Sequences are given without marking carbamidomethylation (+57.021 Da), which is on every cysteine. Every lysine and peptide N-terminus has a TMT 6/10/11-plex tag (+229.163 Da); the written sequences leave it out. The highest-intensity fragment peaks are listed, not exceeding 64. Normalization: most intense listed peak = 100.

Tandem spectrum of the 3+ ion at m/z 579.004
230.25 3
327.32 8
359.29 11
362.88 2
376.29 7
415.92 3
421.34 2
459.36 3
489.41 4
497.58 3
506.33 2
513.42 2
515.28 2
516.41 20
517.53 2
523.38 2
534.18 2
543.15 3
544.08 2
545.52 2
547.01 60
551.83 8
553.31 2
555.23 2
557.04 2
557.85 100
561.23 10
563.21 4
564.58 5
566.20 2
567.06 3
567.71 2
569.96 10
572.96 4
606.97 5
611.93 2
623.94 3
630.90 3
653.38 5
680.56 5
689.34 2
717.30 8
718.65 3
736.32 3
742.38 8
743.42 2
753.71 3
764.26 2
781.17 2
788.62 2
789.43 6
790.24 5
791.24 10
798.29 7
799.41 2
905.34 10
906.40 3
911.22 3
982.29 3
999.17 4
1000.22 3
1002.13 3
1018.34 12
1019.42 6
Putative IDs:
- LGLGTAYIHGM(ox)K	95%
Molecular formula: C73[13C]8H133N17[15N]2O20S
Intensity explained: 19%
Backbone bonds with an ion: 6 of 11
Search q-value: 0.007
Protein: Dolichol-phosphate mannosyltransferase subunit 1 (DPM1, O60762)
Location: 96-107
Organism: Homo sapiens
Precursor neutral mass: 1733.990 Da
Order taken from the database: L1-L3, G4-A6, H9-G10
Labelled peaks: y1 (376.29), y4 (717.30), y4²⁺ (359.29), b3 (513.42), b6 (742.38), b7 (905.34), b8 (1018.34), b10²⁺ (606.97), y3-NH3 (563.21), b5-H2O (653.38), b6 13C (743.42), b7 13C (906.40), b8 13C (1019.42)

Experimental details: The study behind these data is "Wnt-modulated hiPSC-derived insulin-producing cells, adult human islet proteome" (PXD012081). Sample origin: Homo sapiens. Cells and islets lysed, FASP digestion, TMT 11-plex labelling, offline basic pH reversed-phase fractionation into 12 fractions; nanoLC (Accucore C18, 2.5 h gradient) on Orbitrap Fusion with multi-notch SPS-MS3 quantification. Experimental condition: run type: fraction series; material: hiPSC-derived pancreatic endocrine cells and adult pancreatic islets (mixed in TMT pool); extract: basic pH reversed-phase peptide fraction. The proteins had been digested by trypsin. The measurements used Orbitrap Fusion as the mass spectrometer and CID for fragmentation. Fragment tolerance: 0.5 m/z.